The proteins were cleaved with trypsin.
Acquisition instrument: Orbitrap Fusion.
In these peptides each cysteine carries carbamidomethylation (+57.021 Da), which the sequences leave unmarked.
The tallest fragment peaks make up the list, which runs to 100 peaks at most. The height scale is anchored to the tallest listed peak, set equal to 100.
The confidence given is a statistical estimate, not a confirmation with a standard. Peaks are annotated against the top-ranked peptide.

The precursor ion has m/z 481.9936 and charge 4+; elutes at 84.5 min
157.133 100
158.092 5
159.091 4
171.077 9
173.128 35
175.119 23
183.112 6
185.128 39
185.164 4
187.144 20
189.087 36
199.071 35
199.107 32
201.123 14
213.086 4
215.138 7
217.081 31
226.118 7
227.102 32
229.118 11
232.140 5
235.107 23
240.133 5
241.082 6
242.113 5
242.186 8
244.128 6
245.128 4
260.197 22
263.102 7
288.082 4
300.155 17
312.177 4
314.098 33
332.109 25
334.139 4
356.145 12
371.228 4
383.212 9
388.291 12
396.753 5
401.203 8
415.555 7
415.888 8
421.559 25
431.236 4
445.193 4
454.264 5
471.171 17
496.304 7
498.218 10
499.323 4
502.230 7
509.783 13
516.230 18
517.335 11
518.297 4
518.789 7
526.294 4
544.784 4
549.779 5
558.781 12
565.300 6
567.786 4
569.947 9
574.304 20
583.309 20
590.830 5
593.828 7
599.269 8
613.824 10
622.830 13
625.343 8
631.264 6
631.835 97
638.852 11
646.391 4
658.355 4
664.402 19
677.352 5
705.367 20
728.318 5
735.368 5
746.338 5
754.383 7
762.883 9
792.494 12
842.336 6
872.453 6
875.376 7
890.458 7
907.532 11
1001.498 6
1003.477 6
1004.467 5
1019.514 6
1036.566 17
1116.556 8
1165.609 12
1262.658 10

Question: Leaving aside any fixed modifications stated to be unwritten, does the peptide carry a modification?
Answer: No, nothing to report.

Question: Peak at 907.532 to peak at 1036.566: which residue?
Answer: The step is 129.034; glutamate (E) has residue mass 129.043 and matches it.

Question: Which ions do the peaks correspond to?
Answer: a2+ = 157.133, y10++ = 631.835, b2+ = 185.128, int. DT-CO = 189.087, int. DT-H2O = 199.071, int. DTD-H2O = 314.098, int. PE = 227.102, int. PE-CO = 199.107, int. DT = 217.081, y10+++ = 421.559, int. DTD = 332.109, int. DF-CO = 235.107, y2+ = 260.197, y9++ = 583.309, y11++ = 705.367, y9-H2O++ = 574.304, y5+ = 664.402, b5+ = 516.230, y8+ = 1036.566, b3+ = 300.155, int. PEED = 471.171, int. LD-CO = 201.123, y10-H2O++ = 622.830, y8-H2O++ = 509.783, y6+ = 792.494, y9+ = 1165.609, int. PEE = 356.145, y3+ = 388.291, int. LD = 229.118, y4+ = 517.335, y7+ = 907.532, y10+ = 1262.658, b5-H2O+ = 498.218, y12++ = 762.883, y2-H2O+ = 242.186, b4+ = 401.203, int. PEEDK = 599.269, int. DF = 263.102, y8++ = 518.789, int. DK = 244.128, y7++ = 454.264, int. PEEDKF = 746.338, y6++ = 396.753, y5-H2O+ = 646.391, int. LDTD = 445.193, int. FP = 245.128, int. EKL = 371.228, int. FEKL = 518.297, y4-H2O+ = 499.323

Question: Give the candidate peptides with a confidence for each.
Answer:
1. ALDTDFPEEDKFEKLK (confidence 99%)

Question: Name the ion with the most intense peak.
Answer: Peak at m/z 157.133, assigned a2+: the first 2 residues (AL), charge 1+, minus CO.

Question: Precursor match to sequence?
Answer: We calculate m/z 481.9939, so the error is -0.7 ppm.